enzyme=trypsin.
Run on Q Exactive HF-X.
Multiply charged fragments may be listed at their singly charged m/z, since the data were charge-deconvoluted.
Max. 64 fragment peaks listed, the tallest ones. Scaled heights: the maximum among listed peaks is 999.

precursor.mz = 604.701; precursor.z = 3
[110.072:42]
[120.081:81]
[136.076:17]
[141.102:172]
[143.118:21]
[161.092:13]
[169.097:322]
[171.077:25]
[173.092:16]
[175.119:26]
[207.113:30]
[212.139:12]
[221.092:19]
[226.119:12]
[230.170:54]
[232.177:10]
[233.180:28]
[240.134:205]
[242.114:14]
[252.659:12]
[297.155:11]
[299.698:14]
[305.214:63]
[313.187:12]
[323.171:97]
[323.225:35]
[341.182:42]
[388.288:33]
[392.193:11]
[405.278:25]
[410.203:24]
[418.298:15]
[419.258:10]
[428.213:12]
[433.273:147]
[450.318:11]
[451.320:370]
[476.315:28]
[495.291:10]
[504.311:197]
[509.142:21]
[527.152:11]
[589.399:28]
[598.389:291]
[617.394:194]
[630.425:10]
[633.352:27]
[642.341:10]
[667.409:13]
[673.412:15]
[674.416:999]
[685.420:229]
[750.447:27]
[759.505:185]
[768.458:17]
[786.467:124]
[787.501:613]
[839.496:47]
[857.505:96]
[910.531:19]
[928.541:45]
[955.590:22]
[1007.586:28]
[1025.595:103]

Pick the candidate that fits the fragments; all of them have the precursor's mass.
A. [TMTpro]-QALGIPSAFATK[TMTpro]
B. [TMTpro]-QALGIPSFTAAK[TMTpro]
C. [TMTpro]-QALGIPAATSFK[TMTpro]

[TMTpro]-QALGIPAATSFK[TMTpro], option C. Number of matched b and y ions: 8 for A, 8 for B and 14 for C.

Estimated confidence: high, 99%
Annotated peaks:
y1: 451.320
y2: 598.389
y2 2+: 299.698
y3: 685.420
y4: 786.467
y5: 857.505
y6: 928.541
y7: 1025.595
b1: 433.273
b2: 504.311
b3: 617.394
b4: 674.416
b5: 787.501
b7: 955.590
y3-H2O: 667.409
y4-H2O: 768.458
y5-H2O: 839.496
y6-H2O: 910.531
y7-H2O: 1007.586
a1: 405.278
a2: 476.315
a3: 589.399
a5: 759.505
int PA-CO: 141.102
int PA: 169.097
int AT: 173.092
int PAA: 240.134
int PAAT: 341.182
int PAATS: 428.213
immonium F: 120.081
tag ion: 305.214